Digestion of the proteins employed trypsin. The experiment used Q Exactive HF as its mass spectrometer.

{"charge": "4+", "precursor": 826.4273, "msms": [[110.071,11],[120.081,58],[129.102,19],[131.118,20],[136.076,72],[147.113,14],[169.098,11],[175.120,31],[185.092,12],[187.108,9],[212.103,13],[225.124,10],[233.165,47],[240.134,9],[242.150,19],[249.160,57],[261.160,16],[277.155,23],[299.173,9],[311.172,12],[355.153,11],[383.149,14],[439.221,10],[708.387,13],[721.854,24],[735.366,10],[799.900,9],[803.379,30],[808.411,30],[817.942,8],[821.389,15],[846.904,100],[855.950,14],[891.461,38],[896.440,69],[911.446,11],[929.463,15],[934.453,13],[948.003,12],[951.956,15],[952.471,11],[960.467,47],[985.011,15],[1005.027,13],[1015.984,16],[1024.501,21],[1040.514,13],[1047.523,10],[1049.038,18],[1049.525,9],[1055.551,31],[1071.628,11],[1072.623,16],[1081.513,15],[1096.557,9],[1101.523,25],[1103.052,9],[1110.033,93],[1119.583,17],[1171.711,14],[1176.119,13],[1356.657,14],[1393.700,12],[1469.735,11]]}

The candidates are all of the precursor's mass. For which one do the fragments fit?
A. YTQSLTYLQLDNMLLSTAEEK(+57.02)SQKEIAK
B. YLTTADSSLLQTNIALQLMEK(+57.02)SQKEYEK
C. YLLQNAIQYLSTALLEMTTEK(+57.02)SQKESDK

Candidate B, YLTTADSSLLQTNIALQLMEK(+57.02)SQKEYEK. Matched b and y ions: 1 for A, 16 for B and 3 for C.

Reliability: 0.85
Fragment matches: imm(Y) 136.076, a2 249.160, y14++ 891.461, y17++ 1055.551, b2 277.155, y1-H2O 129.102, y18++ 1119.583, y1 147.113, y10 1356.657, y13++ 855.950, y16++ 1005.027, b9-H2O 934.453, y19++ 1176.119, y15++ 948.003, y7 911.446, b9 952.471, y11 1469.735, b10-H2O 1047.523, y3 439.221, y11++ 735.366, internal NIA 299.173, y8 1096.557